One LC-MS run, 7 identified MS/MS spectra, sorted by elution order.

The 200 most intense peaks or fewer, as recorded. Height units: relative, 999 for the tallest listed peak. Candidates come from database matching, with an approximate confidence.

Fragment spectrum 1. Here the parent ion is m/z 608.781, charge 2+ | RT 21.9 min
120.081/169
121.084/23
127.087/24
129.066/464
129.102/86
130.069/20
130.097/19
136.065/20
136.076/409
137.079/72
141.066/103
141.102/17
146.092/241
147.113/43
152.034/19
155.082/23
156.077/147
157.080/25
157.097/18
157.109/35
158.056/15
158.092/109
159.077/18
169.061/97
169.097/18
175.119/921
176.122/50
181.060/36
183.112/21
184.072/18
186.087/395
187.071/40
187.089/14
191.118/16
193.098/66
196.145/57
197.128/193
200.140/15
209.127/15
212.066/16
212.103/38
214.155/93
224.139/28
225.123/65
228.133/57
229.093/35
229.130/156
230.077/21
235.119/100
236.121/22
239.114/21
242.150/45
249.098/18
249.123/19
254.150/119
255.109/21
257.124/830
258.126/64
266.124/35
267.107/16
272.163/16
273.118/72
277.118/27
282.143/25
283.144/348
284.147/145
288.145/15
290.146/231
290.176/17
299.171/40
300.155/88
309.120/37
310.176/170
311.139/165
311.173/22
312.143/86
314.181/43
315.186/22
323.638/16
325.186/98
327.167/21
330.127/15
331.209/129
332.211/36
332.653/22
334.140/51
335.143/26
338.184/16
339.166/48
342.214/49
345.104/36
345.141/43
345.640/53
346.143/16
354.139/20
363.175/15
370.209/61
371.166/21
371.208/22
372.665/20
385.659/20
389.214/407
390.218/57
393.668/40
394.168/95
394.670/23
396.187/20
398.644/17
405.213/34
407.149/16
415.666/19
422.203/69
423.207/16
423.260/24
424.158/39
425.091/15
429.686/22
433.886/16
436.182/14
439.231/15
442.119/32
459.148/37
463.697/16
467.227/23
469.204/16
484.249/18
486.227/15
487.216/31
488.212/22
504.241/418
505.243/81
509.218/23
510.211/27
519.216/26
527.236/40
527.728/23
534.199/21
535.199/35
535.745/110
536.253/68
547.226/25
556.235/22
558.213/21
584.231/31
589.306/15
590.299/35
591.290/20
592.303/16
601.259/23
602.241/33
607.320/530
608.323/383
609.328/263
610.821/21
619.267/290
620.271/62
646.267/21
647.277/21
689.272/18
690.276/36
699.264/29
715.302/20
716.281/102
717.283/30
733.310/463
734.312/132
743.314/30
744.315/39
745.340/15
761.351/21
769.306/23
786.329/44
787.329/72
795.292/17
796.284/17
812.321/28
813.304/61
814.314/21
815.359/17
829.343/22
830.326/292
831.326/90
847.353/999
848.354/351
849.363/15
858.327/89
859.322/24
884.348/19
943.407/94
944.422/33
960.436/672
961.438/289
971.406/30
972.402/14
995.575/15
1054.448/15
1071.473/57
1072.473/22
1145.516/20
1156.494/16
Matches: {"AGQLNNDDVDR": "confident, 99%"}
Modified residues: none
Share of listed intensity explained: 55%
Protein: 40S ribosomal protein S18 (PTSG_10668, F2UQ16)
Taxon: Salpingoeca rosetta
Peak annotations:
175.119	y1
290.146	y2
389.214	y3
504.241	y4
619.267	y5
733.310	y6
847.353	y7
960.436	y8
1145.516	y10
129.066	b2
257.124	b3
370.209	b4
484.249	b5
157.109	y1-18
158.092	y1-17
273.118	y2-17
486.227	y4-18
487.216	y4-17
601.259	y5-18
602.241	y5-17
715.302	y6-18
716.281	y6-17
829.343	y7-18
830.326	y7-17
415.666	y7-17^2
943.407	y8-17
1071.473	y9-17
535.745	y9-18^2
239.114	b3-18
467.227	b5-17
229.130	a3
342.214	a4
186.087	internal GQ
200.140	internal LN-28
214.155	internal QL-28
228.133	internal LN
229.093	internal NN
230.077	internal ND
242.150	internal QL
299.171	internal GQL
330.127	internal DDV
345.104	internal NDD
459.148	internal NNDD
130.069	b2 13C
176.122	y1 13C
187.089	internal GQ 13C
258.126	b3 13C
390.218	y3 13C
505.243	y4 13C
620.271	y5 13C
717.283	y6-17 13C
734.312	y6 13C
831.326	y7-17 13C
848.354	y7 13C
849.363	y7 13C2
961.438	y8 13C
1072.473	y9-17 13C

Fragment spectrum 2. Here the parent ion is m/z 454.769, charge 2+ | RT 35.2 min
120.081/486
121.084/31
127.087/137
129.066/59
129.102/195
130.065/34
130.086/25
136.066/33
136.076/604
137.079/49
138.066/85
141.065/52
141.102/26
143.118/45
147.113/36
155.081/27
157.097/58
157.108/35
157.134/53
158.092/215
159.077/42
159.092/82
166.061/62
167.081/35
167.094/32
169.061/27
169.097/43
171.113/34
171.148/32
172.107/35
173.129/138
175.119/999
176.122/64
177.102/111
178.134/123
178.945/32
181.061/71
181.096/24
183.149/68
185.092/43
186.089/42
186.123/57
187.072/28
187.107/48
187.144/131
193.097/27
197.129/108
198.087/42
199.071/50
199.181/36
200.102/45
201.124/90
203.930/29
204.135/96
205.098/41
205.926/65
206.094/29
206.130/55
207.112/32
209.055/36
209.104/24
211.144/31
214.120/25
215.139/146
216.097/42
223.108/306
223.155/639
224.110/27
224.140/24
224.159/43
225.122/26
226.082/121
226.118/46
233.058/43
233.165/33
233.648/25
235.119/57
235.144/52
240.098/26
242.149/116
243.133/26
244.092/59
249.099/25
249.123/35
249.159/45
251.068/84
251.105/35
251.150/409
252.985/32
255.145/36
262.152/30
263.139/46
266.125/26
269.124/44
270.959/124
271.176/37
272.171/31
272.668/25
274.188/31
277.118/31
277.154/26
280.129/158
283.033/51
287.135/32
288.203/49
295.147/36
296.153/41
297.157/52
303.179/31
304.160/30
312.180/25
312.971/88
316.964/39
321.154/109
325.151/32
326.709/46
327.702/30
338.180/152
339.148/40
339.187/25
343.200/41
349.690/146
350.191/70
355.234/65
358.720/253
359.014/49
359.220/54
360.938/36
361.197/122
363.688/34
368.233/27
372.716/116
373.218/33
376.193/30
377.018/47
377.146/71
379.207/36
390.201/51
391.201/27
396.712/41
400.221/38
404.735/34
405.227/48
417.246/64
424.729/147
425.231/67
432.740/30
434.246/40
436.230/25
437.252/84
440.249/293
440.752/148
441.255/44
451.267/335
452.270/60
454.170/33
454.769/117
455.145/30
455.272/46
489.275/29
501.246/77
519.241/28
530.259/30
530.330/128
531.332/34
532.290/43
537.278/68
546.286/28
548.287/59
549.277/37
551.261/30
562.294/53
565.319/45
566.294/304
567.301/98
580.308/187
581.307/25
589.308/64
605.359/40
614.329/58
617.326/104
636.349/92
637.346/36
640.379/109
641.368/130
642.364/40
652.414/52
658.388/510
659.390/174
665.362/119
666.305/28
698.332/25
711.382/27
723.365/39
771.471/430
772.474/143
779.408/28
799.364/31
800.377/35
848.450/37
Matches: {"HLQLLER": "confident, 99%"}
Modified residues: none
Share of listed intensity explained: 28%
Peak annotations:
175.119	y1
304.160	y2
417.246	y3
530.330	y4
658.388	y5
771.471	y6
251.150	b2
379.207	b3
157.108	y1-18
158.092	y1-17
287.135	y2-17
400.221	y3-17
640.379	y5-18
641.368	y5-17
361.197	b3-18
223.155	a2
454.769	precursor^2
355.234	internal LQL
176.122	y1 13C
224.159	a2 13C
455.272	precursor^2 13C
531.332	y4 13C
659.390	y5 13C
772.474	y6 13C

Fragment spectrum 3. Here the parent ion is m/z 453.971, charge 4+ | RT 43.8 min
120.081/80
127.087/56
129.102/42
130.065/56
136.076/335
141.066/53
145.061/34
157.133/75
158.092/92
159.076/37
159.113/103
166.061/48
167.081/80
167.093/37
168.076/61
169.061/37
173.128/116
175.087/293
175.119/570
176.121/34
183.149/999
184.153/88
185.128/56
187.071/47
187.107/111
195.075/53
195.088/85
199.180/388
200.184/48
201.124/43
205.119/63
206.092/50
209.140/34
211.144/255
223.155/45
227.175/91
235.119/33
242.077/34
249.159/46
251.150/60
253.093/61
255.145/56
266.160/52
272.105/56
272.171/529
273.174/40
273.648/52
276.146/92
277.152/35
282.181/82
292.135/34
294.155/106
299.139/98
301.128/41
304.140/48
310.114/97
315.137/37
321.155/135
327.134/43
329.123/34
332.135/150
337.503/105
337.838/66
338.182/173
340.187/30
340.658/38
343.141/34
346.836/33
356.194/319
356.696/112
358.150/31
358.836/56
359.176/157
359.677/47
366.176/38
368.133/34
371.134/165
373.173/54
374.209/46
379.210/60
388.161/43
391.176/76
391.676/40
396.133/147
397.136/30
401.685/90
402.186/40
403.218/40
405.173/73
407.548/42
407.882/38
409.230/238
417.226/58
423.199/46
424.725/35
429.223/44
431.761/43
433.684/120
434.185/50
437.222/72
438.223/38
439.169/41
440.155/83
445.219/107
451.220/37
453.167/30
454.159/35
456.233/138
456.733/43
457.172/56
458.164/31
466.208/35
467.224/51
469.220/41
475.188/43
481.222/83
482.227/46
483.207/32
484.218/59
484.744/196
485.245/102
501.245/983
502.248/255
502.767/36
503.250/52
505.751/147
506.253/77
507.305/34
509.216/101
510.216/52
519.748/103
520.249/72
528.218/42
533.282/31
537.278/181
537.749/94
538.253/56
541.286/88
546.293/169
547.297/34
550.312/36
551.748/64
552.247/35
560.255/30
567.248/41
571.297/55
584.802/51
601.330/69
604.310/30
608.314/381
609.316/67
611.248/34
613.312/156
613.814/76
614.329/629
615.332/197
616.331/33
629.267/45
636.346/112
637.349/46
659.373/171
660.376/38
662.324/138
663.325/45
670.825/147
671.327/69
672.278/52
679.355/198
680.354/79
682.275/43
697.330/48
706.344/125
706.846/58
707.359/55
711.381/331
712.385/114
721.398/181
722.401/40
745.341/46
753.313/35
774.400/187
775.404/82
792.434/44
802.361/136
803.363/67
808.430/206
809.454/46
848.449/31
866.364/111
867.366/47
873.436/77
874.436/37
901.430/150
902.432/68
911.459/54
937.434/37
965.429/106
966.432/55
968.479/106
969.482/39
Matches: {"[Gln->pyro-Glu]-QM[Oxidation]HLYHGVHPLYYR": "confident, 99%"}
Modified residues: cyclisation to pyroglutamate on the N-terminus and oxidation on M2
Share of listed intensity explained: 34%
Protein: Pyruvate kinase (PTSG_00497, F2TWM6)
Taxon: Salpingoeca rosetta
Peak annotations:
175.119	y1
338.182	y2
501.245	y3
614.329	y4
711.381	y5
356.194	y5^2
424.725	y6^2
502.767	y8^2
571.297	y9^2
396.133	b3
509.216	b4
672.278	b5
405.173	b6^2
866.364	b7
433.684	b7^2
965.429	b8
551.748	b9^2
158.092	y1-17
321.155	y2-17
484.218	y3-17
195.075	b2-64
332.135	b3-64
445.219	b4-64
745.341	b6-64
802.361	b7-64
901.430	b8-64
481.222	a4
937.434	a8
294.155	internal HGV
358.150	internal YHG
374.209	internal PLY
136.076	imm. Y
176.121	y1 13C
356.696	y5^2 13C
397.136	b3 13C
434.185	b7^2 13C
482.227	a4 13C
502.248	y3 13C
503.250	y3 13C2
510.216	b4 13C
552.247	b9^2 13C
615.332	y4 13C
616.331	y4 13C2
712.385	y5 13C
803.363	b7-64 13C
867.366	b7 13C
902.432	b8-64 13C
966.432	b8 13C

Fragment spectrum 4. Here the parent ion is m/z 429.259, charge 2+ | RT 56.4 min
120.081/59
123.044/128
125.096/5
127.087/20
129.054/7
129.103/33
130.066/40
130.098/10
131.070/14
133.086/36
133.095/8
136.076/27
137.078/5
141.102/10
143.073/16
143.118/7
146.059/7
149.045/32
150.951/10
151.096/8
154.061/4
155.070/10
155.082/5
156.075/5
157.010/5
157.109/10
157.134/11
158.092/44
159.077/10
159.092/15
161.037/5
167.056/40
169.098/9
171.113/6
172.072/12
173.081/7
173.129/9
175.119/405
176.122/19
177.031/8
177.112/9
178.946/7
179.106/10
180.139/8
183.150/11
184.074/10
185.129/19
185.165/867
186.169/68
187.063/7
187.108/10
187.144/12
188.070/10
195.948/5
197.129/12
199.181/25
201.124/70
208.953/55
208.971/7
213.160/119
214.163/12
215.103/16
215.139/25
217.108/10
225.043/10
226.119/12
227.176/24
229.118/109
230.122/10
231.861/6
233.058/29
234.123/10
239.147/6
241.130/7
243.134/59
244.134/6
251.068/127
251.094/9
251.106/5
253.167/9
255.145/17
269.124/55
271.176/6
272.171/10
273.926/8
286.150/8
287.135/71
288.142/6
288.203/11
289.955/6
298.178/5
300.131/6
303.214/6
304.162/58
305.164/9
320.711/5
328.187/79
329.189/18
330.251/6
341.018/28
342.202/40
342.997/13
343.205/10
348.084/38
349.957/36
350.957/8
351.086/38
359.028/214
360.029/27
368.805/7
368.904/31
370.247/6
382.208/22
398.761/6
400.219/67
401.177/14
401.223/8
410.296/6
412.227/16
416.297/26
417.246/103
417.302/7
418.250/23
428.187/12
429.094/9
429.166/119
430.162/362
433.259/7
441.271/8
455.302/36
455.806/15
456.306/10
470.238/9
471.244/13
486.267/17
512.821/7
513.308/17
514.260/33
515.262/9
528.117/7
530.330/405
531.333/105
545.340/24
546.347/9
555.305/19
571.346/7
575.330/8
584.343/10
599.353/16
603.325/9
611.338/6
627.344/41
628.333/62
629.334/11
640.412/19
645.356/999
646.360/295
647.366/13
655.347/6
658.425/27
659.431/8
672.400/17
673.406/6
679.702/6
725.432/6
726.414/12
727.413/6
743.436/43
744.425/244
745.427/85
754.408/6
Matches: {"LVDLLER": "confident, 99%"}
Modified residues: none
Share of listed intensity explained: 64%
Protein: RNA helicase (PTSG_06940, F2UF88)
Taxon: Salpingoeca rosetta
Peak annotations:
175.119	y1
304.162	y2
417.246	y3
530.330	y4
645.356	y5
744.425	y6
213.160	b2
328.187	b3
441.271	b4
157.109	y1-18
158.092	y1-17
286.150	y2-18
287.135	y2-17
400.219	y3-17
513.308	y4-17
627.344	y5-18
628.333	y5-17
726.414	y6-18
185.165	a2
187.108	internal VD-28
199.181	internal LL-28
201.124	internal DL-28
215.103	internal VD
215.139	internal LE-28
227.176	internal LL
229.118	internal DL
243.134	internal LE
342.202	internal DLL
471.244	internal DLLE
176.122	y1 13C
186.169	a2 13C
214.163	b2 13C
230.122	internal DL 13C
288.142	y2-17 13C
305.164	y2 13C
329.189	b3 13C
343.205	internal DLL 13C
401.223	y3-17 13C
418.250	y3 13C
531.333	y4 13C
629.334	y5-17 13C
646.360	y5 13C
647.366	y5 13C2
727.413	y6-18 13C
745.427	y6 13C

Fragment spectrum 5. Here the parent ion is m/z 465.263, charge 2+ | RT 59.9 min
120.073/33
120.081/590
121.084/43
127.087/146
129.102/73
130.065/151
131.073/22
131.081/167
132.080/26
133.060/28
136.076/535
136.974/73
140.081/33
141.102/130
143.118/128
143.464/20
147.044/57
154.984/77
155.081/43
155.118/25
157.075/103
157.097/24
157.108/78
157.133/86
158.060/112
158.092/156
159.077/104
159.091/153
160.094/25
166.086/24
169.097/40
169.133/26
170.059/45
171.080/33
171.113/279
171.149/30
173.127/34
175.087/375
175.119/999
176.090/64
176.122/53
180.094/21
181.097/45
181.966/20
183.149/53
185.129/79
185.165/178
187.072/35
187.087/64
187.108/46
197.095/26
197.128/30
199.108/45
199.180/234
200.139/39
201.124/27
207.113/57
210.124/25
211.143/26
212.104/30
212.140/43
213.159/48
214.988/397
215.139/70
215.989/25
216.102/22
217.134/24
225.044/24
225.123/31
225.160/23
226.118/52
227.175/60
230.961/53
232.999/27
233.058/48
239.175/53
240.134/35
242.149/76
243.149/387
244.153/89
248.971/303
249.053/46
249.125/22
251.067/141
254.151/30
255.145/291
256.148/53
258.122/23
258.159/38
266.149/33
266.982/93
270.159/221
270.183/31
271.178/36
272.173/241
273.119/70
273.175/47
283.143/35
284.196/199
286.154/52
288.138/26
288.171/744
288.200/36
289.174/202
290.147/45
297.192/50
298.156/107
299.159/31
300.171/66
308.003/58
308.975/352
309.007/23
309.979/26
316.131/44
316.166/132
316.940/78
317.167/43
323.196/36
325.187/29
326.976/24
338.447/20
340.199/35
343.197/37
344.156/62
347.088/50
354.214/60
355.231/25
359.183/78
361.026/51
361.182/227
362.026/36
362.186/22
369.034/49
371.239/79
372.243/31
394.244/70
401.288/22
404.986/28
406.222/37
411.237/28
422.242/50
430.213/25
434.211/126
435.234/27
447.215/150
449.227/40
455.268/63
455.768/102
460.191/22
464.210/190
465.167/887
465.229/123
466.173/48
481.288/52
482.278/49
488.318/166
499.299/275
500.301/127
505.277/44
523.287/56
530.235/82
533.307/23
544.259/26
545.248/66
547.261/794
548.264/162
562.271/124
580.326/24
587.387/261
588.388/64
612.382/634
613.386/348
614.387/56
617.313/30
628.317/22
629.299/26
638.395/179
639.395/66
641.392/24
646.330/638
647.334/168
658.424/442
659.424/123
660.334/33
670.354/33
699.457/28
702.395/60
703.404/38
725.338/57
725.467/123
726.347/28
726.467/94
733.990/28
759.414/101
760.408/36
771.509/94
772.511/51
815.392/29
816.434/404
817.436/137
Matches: {"LGIVWADR": "confident, 99%"}
Modified residues: none
Share of listed intensity explained: 24%
Protein: KIF-binding protein (PTSG_12368, F2UD68)
Taxon: Salpingoeca rosetta
Peak annotations:
175.119	y1
290.147	y2
361.182	y3
547.261	y4
646.330	y5
759.414	y6
816.434	y7
171.113	b2
284.196	b3
157.108	y1-18
158.092	y1-17
273.119	y2-17
344.156	y3-17
530.235	y4-17
628.317	y5-18
629.299	y5-17
143.118	a2
270.183	internal GIV
159.091	imm. W
160.094	imm. W 13C
176.122	y1 13C
362.186	y3 13C
548.264	y4 13C
647.334	y5 13C
817.436	y7 13C

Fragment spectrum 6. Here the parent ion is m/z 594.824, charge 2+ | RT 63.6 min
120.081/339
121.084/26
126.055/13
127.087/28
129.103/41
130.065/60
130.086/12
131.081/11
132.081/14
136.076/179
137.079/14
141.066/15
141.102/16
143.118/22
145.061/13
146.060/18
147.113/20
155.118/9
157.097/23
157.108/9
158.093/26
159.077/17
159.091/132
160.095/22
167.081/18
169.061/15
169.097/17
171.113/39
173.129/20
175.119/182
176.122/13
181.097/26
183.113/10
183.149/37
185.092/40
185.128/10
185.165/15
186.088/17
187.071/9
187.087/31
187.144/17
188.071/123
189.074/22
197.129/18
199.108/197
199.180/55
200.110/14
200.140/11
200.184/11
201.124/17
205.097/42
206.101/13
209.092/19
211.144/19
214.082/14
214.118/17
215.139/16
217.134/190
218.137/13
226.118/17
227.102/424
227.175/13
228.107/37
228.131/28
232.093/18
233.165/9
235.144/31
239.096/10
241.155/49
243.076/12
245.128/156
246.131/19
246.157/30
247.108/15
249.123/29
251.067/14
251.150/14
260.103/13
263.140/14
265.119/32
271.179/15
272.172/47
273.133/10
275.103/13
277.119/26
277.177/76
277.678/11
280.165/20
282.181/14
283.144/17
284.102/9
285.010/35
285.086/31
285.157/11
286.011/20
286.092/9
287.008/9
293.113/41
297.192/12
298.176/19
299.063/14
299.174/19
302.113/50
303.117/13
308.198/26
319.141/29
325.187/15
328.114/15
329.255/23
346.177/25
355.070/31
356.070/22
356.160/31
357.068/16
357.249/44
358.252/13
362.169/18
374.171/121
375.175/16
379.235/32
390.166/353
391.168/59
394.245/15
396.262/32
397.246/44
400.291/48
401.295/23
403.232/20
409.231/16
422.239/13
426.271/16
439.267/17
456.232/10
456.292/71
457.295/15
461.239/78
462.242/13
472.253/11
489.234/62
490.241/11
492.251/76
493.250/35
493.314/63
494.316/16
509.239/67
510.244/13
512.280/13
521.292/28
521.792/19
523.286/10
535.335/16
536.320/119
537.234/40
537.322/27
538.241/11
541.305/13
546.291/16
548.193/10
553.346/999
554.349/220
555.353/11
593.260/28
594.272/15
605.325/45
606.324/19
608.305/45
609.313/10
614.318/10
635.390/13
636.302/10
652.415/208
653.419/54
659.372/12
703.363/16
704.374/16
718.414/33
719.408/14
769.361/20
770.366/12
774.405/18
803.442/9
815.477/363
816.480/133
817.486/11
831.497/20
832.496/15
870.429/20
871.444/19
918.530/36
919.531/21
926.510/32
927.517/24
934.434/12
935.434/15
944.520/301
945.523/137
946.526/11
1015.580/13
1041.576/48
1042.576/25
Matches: {"FPEYVPPIAR": "confident, 99%"}
Modified residues: none
Share of listed intensity explained: 67%
Protein: AGC/SGK protein kinase (PTSG_04602, F2U7W9)
Taxon: Salpingoeca rosetta
Peak annotations:
175.119	y1
246.157	y2
456.292	y4
553.346	y5
277.177	y5^2
652.415	y6
815.477	y7
944.520	y8
1041.576	y9
521.292	y9^2
245.128	b2
374.171	b3
537.234	b4
636.302	b5
157.108	y1-18
158.093	y1-17
439.267	y4-17
536.320	y5-17
635.390	y6-17
926.510	y8-18
512.280	y9-18^2
356.160	b3-18
217.134	a2
346.177	a3
509.239	a4
608.305	a5
183.149	internal PI-28
185.128	internal IA
197.129	internal VP
199.108	internal PE-28
209.092	internal PE-18
211.144	internal PI
227.102	internal PE
235.144	internal YV-28
263.140	internal YV
265.119	internal EY-28
275.103	internal EY-18
282.181	internal PIA
293.113	internal EY
308.198	internal PPI
379.235	internal PPIA
390.166	internal PEY
489.234	internal PEYV
120.081	imm. F
136.076	imm. Y
121.084	imm. F 13C
137.079	imm. Y 13C
176.122	y1 13C
200.110	internal PE-28 13C
218.137	a2 13C
228.107	internal PE 13C
246.131	b2 13C
277.678	y5^2 13C
375.175	b3 13C
391.168	internal PEY 13C
457.295	y4 13C
490.241	internal PEYV 13C
510.244	a4 13C
521.792	y9^2 13C
537.322	y5-17 13C
538.241	b4 13C
554.349	y5 13C
555.353	y5 13C2
609.313	a5 13C
653.419	y6 13C
816.480	y7 13C
817.486	y7 13C2
927.517	y8-18 13C
945.523	y8 13C
946.526	y8 13C2
1042.576	y9 13C

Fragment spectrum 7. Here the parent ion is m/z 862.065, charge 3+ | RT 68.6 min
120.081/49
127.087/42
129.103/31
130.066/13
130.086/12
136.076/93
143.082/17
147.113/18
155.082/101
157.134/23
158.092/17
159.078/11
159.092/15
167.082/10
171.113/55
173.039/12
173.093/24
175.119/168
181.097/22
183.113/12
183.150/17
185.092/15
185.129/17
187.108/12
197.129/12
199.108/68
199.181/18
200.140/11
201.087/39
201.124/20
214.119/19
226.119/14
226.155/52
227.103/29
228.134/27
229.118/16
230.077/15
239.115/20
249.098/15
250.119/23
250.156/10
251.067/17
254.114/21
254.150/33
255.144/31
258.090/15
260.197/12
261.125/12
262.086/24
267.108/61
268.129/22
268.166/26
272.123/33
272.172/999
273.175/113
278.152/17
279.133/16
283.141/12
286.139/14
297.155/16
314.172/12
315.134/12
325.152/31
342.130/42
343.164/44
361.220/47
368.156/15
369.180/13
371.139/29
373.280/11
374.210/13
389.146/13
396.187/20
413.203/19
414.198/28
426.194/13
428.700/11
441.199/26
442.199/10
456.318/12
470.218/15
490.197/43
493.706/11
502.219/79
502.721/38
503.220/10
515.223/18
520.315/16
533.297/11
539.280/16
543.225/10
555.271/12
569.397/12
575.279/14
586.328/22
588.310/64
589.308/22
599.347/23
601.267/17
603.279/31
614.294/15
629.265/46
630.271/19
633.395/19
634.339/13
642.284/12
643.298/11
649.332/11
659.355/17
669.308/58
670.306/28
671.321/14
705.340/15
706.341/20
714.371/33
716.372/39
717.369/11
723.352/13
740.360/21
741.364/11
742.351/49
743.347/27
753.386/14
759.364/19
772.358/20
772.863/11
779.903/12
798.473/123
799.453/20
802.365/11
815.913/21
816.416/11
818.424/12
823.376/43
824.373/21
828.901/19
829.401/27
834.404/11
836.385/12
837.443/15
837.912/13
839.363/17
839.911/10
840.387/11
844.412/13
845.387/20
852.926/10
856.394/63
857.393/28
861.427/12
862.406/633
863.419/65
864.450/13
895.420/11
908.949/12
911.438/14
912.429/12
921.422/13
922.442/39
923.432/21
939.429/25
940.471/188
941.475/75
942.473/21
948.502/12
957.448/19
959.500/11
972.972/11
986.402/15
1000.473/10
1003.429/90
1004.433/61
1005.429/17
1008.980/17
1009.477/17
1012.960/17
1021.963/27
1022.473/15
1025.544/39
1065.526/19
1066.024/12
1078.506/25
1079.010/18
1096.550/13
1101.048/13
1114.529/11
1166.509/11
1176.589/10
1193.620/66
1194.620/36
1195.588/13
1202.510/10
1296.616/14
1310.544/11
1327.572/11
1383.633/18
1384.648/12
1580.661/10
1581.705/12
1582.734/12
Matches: {"HETFNLNM[+15.9949]PTSCPGVPEDVLDPR": "probable, 90%"}
Protein: phosphoenolpyruvate carboxykinase (ATP) (PTSG_03233, F2U4L5)
Taxon: Salpingoeca rosetta
Peak annotations:
175.119	y1
272.172	y2
599.347	y5
714.371	y6
940.471	y8
1096.550	y10
1193.620	y11
1296.616	y12
267.108	b2
368.156	b3
515.223	b4
629.265	b5
315.134	b5^2
742.351	b6
856.394	b7
428.700	b7^2
1003.429	b8
502.219	b8^2
601.267	b10^2
158.092	y1-17
255.144	y2-17
413.203	y7-18^2
1176.589	y11-17
588.310	y11-18^2
249.098	b2-18
839.363	b7-17
939.429	b8-64
986.402	b8-17
493.706	b8-17^2
1327.572	b12-64
239.115	a2
127.087	internal PG-28
155.082	internal PG
171.113	internal PT-28
181.097	internal PT-18
197.129	internal VP
199.108	internal PT
200.140	internal NL-28
201.124	internal LD-28
227.103	internal PE
228.134	internal NL
229.118	internal LD
254.150	internal PGV
258.090	internal CPG
262.086	internal NM[+15.9949]
268.129	internal PTS-18
286.139	internal PTS
342.130	internal PED
389.146	internal PTSC
441.199	internal VPED
543.225	internal PTSCPG
669.308	internal PEDVLD
120.081	imm. F
273.175	y2 13C
442.199	internal VPED 13C
502.721	b8^2 13C
503.220	b8^2 13C2
630.271	b5 13C
670.306	internal PEDVLD 13C
857.393	b7 13C
941.475	y8 13C
942.473	y8 13C2
1004.433	b8 13C
1005.429	b8 13C2
1194.620	y11 13C

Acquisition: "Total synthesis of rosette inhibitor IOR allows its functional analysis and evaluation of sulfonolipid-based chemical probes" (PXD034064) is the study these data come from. Digested with trypsin.